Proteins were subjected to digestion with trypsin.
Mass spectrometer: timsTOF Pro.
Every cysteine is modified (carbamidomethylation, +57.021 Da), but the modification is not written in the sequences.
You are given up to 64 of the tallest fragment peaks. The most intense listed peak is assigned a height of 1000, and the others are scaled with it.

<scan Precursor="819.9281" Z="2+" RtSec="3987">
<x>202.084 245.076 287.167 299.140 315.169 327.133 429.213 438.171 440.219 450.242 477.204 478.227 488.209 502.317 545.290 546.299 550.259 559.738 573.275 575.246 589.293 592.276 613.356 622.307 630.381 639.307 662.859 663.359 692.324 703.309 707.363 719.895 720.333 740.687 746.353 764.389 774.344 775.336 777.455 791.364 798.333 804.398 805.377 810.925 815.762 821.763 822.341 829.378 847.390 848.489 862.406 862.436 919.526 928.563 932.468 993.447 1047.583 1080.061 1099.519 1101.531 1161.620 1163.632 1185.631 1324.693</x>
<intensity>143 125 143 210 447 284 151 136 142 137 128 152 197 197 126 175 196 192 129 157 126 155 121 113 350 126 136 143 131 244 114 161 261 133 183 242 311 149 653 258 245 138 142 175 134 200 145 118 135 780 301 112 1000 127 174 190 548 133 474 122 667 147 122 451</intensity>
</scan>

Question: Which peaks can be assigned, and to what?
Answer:
502.317 y4
630.381 y5 +Q
777.455 y6 +F
848.489 y7 +A
919.526 y8 +A
1047.583 y9 +Q
1161.620 y10 +N
1324.693 y11 +Y
662.859 y11^2
202.084 b2 +SN
315.169 b3 +I
478.227 b4 +Y
592.276 b5 +N
720.333 b6 +Q
791.364 b7 +A
862.406 b8 +A
613.356 y5-NH3
575.246 b5-NH3
703.309 b6-NH3
774.344 b7-NH3
287.167 a3
810.925 precursor-H2O^2
663.359 y11^2 M+1

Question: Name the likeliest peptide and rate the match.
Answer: SNIYNQAAFQIEIK
Estimated confidence: near certain

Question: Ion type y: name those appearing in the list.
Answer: y4, y5, y6, y7, y8, y9, y10 and y11.

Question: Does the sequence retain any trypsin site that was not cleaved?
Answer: There are none.